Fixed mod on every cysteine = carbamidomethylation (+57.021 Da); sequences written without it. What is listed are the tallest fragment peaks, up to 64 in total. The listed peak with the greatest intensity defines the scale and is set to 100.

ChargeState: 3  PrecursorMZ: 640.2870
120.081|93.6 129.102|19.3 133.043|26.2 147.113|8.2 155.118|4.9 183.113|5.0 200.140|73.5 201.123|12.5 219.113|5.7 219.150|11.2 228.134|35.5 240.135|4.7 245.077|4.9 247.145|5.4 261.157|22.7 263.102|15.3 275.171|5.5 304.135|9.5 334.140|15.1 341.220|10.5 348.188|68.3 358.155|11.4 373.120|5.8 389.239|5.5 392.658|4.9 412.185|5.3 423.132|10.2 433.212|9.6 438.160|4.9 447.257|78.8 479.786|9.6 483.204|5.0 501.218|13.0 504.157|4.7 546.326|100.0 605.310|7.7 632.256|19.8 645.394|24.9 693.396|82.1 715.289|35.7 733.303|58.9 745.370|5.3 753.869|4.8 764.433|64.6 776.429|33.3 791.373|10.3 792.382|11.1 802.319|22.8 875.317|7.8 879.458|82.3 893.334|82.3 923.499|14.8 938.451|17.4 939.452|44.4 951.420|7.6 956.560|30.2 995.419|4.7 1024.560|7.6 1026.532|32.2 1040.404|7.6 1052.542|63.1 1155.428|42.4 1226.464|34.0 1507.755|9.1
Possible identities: {"KPCDMTCFDAFVVSGGK": "very high, 99%"}
PTMs: only the fixed ones
Elemental formula: C82H127N21O26S3
Mass error: -1.6 ppm
Intensity explained: 67%
Backbone bonds with an ion: 12 of 16
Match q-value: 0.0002
From protein: Luciferin 4-monooxygenase-like (LOC113493425, A0A7E5VFZ4)
Location: 290-306
Protein's organism: Trichoplusia ni
Precursor neutral mass: 1917.839 Da
Order not shown by the fragments: K1-D4
Peaks accounted for: Imm-F at 120.081, y1-H2O at 129.102, Imm-C(cam) at 133.043, y1 at 147.113, internal AF at 219.113, internal FV-CO at 219.150, internal FV at 247.145, y3 at 261.157, internal FD at 263.102, internal FDA at 334.140, y4 at 348.188, internal PCD at 373.120, internal CFD at 423.132, internal DAFV at 433.212, b7-H2O++ at 438.160, y5 at 447.257, b4-H2O at 483.204, b4 at 501.218, internal PCDM at 504.157, y6 at 546.326, b5 at 632.256, y7 at 693.396, b6-H2O at 715.289, b6 at 733.303, y8 at 764.433, b7-H2O at 875.317, y9 at 879.458, b7 at 893.334, y10 at 1026.532, b8 at 1040.404, b9 at 1155.428, b10 at 1226.464

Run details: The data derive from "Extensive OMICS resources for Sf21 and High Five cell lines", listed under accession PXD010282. Species listed for the study: Spodoptera frugiperda and Trichoplusia ni. Conditions of this sample: strain: High Five; material: cells; extract: tryptic peptides, high pH reversed-phase prefractionated; method: MaxQuant Andromeda peak list, HCD FTMS. Cleaved with trypsin. Processing: isotope clusters collapsed and converted to charge 1; other peaks left as measured.